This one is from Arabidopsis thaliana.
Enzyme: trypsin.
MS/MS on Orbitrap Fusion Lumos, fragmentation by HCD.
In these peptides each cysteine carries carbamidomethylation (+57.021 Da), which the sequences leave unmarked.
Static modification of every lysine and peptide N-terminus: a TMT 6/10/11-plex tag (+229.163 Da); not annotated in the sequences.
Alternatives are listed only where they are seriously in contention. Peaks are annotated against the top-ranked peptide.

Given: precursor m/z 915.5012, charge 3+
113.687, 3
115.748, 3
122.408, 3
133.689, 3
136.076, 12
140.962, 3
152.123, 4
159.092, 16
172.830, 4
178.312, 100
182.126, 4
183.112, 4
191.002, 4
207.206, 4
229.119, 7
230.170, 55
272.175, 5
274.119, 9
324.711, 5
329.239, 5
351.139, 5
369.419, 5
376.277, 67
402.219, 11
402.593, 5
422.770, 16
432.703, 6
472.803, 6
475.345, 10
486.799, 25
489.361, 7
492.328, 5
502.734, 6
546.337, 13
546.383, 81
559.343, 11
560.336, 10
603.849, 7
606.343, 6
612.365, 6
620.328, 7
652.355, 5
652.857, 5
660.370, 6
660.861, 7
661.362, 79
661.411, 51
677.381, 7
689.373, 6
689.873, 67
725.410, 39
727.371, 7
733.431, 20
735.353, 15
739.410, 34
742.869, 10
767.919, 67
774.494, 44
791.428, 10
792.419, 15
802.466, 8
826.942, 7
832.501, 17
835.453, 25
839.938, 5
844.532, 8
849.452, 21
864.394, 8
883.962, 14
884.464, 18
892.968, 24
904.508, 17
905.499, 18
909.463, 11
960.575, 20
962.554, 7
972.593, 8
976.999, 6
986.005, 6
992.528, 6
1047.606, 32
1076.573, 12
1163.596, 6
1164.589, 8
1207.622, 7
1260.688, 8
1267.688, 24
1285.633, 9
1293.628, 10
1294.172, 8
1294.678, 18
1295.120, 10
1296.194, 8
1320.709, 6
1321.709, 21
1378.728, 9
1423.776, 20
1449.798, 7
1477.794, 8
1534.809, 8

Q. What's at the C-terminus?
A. Lysine [K].

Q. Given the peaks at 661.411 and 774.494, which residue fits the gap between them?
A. The peaks are 113.083 apart, matching leucine or isoleucine (L/I) with residue mass 113.084.

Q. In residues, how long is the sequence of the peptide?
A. It contains 18 residues.

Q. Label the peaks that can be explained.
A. 376.277 (y1 +K), 489.361 (y2 +L), 546.383 (y3 +G), 661.411 (y4 +D), 774.494 (y5 +I), 960.575 (y6 +W), 1047.606 (y7 +S), 1267.688 (y9 +GY), 1423.776 (y11 +GV), 844.532 (b3 +QKE), 422.770 (b3++), 972.593 (b4 +Q), 486.799 (b4++), 560.336 (b5++ +F), 603.849 (b6++ +S), 1321.709 (b7 +D), 661.362 (b7++), 1378.728 (b8 +G), 689.873 (b8++), 739.410 (b9++ +V), 767.919 (b10++ +G), 849.452 (b11++ +Y), 892.968 (b12++ +S), 986.005 (b13++ +W), 652.355 (b7-H2O++), 652.857 (b7-NH3++), 883.962 (b12-H2O++), 976.999 (b13-H2O++), 229.119 (internal-ID), 274.119 (internal-SW), 136.076 (immonium Y), 159.092 (immonium W), 230.170 (tag ion), 884.464 (b12-H2O++ 13C)

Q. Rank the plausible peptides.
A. QKEQFSDGVGYSWIDGLK
Confidence: 99%
Probable second peptide in the scan: VNYANISTNNYALDEVEEVK, charge 3, m/z 915.14; its peaks: 475.345 (y2), 606.343 (b3), 677.381 (b4), 733.431 (y4), 791.428 (b5), 832.501 (y5), 904.508 (b6), 1076.573 (y7), 1260.688 (y9)